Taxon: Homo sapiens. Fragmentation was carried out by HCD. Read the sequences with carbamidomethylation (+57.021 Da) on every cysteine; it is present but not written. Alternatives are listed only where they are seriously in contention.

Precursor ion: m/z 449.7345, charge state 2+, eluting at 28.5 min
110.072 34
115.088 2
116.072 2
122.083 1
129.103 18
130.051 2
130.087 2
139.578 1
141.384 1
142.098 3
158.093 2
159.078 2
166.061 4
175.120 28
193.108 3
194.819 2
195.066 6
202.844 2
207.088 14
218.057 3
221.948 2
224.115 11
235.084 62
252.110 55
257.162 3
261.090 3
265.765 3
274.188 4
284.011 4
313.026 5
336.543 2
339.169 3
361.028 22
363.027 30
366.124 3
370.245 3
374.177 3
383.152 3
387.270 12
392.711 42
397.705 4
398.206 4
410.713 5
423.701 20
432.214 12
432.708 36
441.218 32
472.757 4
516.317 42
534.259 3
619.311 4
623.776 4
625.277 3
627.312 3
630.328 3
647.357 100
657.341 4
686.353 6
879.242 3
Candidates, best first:
  NHMELVR, probability 99%
Mods: none
Calculated monoisotopic mass: 897.4491 Da
Explained intensity: 64%
Source protein: Glutathione S-transferase Mu 5 (GSTM5, P46439)
Residues: 107-113
Stretches of unproven order: none
Peak labels: 110.07 (imm. H), 158.09 (y1-NH3), 175.12 (y1), 224.12 (a2), 235.08 (b2-NH3), 252.11 (b2), 257.16 (y2-NH3), 261.09 (int ME), 274.19 (y2), 366.12 (b3-NH3), 370.25 (y3-NH3), 374.18 (int MEL), 383.15 (b3), 387.27 (y3), 392.71 (y6^2), 441.22 (parent-NH3^2), 516.32 (y4), 625.28 (b5), 630.33 (y5-NH3), 647.36 (y5)